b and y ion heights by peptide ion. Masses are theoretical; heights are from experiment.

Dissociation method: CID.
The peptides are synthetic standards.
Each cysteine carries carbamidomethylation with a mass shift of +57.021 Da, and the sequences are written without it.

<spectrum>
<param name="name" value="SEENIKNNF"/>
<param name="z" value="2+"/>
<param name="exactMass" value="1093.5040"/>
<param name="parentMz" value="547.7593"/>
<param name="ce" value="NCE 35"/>
<moz>166.086 217.082 280.129 318.179 346.124 351.177 375.201 394.172 408.198 439.722 460.167 465.220 504.243 522.267 573.251 635.351 701.346 749.394 815.389 878.437 929.432</moz>
<RelativeIntensity>5 27 7 1 11 1 1 6 4 11 14 32 5 100 51 17 5 24 10 40 16</RelativeIntensity>
<assignment>"y1" "b2" "y2" "y5(2+)" "b3" "b6(2+)" "y6(2+)" "y3" "b7(2+)" "y7(2+)" "b4" "b8(2+)" "y8(2+)" "y4" "b5" "y5" "b6" "y6" "b7" "y7" "b8"</assignment>
</spectrum>

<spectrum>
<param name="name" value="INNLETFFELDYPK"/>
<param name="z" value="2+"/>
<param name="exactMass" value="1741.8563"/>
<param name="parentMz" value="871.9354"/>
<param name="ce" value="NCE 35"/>
<moz>244.166 342.177 407.229 455.261 456.229 522.256 580.287 584.304 635.340 644.808 685.352 701.350 758.372 764.383 815.393 832.420 911.451 979.488 1058.519 1108.531 1159.567 1221.615 1288.610 1336.642 1401.694 1499.705 1515.737 1596.758 1629.780</moz>
<RelativeIntensity>2 16 28 15 2 23 1 14 26 1 8 2 5 36 21 12 72 7 53 11 100 11 95 29 18 20 20 1 1</RelativeIntensity>
<assignment>"y2" "b3" "y3" "b4" "y7(2+)" "y4" "y9(2+)" "b5" "y5" "y10(2+)" "b6" "y11(2+)" "y12(2+)" "y6" "y13(2+)" "b7" "y7" "b8" "y8" "b9" "y9" "b10" "y10" "b11" "y11" "b12" "y12" "b13" "y13"</assignment>
</spectrum>

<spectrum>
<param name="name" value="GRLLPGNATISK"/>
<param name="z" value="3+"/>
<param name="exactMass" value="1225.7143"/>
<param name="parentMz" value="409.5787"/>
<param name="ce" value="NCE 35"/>
<moz>147.113 164.111 174.118 214.130 220.653 224.642 234.145 260.160 269.179 297.690 317.182 327.214 347.229 354.711 390.230 394.219 440.298 448.277 450.761 497.296 507.303 519.314 537.351 540.812 585.354 594.372 633.357 690.378 708.415 779.452 787.431 880.500 900.515</moz>
<RelativeIntensity>5 1 1 2 5 8 11 6 44 44 29 10 37 79 90 73 100 68 3 6 3 44 3 12 3 23 15 12 8 2 7 1 1</RelativeIntensity>
<assignment>"y1" "b3(2+)" "y3(2+)" "b2" "b4(2+)" "y4(2+)" "y2" "y5(2+)" "b5(2+)" "b6(2+)" "y6(2+)" "b3" "y3" "b7(2+)" "b8(2+)" "y8(2+)" "b4" "y4" "y9(2+)" "b10(2+)" "y10(2+)" "y5" "b5" "b11(2+)" "y11(2+)" "b6" "y6" "y7" "b7" "b8" "y8" "b9" "y9"</assignment>
</spectrum>

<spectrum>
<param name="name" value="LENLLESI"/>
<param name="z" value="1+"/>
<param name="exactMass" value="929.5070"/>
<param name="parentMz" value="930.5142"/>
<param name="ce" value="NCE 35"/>
<moz>348.177 357.177 461.261 470.261 574.345 583.345 688.388 712.388 799.420 817.430</moz>
<RelativeIntensity>1 7 2 30 2 53 8 100 95 14</RelativeIntensity>
<assignment>"y3" "b3" "y4" "b4" "y5" "b5" "y6" "b6" "b7" "y7"</assignment>
</spectrum>

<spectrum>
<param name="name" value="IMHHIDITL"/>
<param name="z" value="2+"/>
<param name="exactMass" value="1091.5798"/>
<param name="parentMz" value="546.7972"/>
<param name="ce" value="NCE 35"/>
<moz>233.150 245.132 260.128 346.234 356.205 374.184 382.191 424.735 430.726 461.261 481.250 490.255 519.250 574.345 632.334 711.404 747.361 848.462 860.445 961.492 979.503</moz>
<RelativeIntensity>19 2 1 2 1 2 1 8 17 2 100 7 5 1 7 2 9 9 34 6 1</RelativeIntensity>
<assignment>"y2" "b2" "b4(2+)" "y3" "y6(2+)" "b6(2+)" "b3" "y7(2+)" "b7(2+)" "y4" "b8(2+)" "y8(2+)" "b4" "y5" "b5" "y6" "b6" "y7" "b7" "b8" "y8"</assignment>
</spectrum>

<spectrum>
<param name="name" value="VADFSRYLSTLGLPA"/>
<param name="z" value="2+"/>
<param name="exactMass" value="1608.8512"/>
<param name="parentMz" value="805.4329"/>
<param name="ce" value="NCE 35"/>
<moz>286.140 300.192 357.213 420.206 433.208 470.297 520.240 520.264 570.788 571.345 589.332 627.330 655.841 658.377 662.867 676.341 712.383 720.380 760.909 771.461 839.405 934.524 952.489 1039.521 1090.625 1140.568 1177.658 1253.652 1310.674 1324.726 1423.758</moz>
<RelativeIntensity>1 2 4 1 1 4 1 1 1 3 1 2 38 11 6 3 51 1 16 1 2 1 24 5 1 9 1 25 11 1 100</RelativeIntensity>
<assignment>"b3" "y3" "y4" "b7(2+)" "b4" "y5" "b5" "b9(2+)" "b10(2+)" "y6" "y11(2+)" "b11(2+)" "b12(2+)" "y7" "y12(2+)" "b6" "b13(2+)" "y13(2+)" "b14(2+)" "y8" "b7" "y9" "b8" "b9" "y10" "b10" "y11" "b11" "b12" "y12" "b13"</assignment>
</spectrum>

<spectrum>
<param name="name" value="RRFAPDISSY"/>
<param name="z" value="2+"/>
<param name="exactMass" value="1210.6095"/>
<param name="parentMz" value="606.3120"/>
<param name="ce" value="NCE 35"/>
<moz>182.081 269.113 313.210 314.688 356.145 372.201 428.743 460.278 469.229 472.259 515.775 531.315 584.256 628.368 681.309 743.395 752.346 856.479 899.415 1030.543 1055.516</moz>
<RelativeIntensity>1 3 1 2 1 100 3 1 2 4 6 2 1 1 3 5 1 1 1 1 1</RelativeIntensity>
<assignment>"y1" "y2" "b2" "b5(2+)" "y3" "b6(2+)" "b7(2+)" "b3" "y4" "b8(2+)" "b9(2+)" "b4" "y5" "b5" "y6" "b6" "y7" "b7" "y8" "b9" "y9"</assignment>
</spectrum>

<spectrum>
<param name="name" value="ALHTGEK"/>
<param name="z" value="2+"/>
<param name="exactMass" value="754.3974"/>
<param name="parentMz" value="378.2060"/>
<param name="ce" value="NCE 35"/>
<moz>147.113 185.128 276.155 286.145 305.153 322.187 333.177 342.687 423.235 434.225 480.257 571.283 609.299 684.367</moz>
<RelativeIntensity>4 14 2 100 2 20 19 15 7 31 2 77 21 1</RelativeIntensity>
<assignment>"y1" "b2" "y2" "y5(2+)" "b6(2+)" "b3" "y3" "y6(2+)" "b4" "y4" "b5" "y5" "b6" "y6"</assignment>
</spectrum>

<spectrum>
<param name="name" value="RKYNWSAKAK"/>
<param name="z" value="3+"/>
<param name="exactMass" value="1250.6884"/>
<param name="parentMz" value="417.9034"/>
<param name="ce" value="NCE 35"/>
<moz>147.113 209.145 218.150 224.637 252.661 281.658 285.203 345.700 346.245 374.698 402.722 418.214 448.267 484.253 504.314 517.780 548.301 553.299 562.310 690.393 748.389 804.436 906.458 967.500 1095.595</moz>
<RelativeIntensity>9 1 11 2 5 7 7 11 8 46 45 5 5 13 56 41 6 57 100 8 1 1 6 1 1</RelativeIntensity>
<assignment>"y1" "y4(2+)" "y2" "b3(2+)" "y5(2+)" "b4(2+)" "b2" "y6(2+)" "y3" "b5(2+)" "y7(2+)" "b6(2+)" "b3" "y8(2+)" "y5" "b8(2+)" "y9(2+)" "b9(2+)" "b4" "y6" "b5" "y7" "b7" "y8" "y9"</assignment>
</spectrum>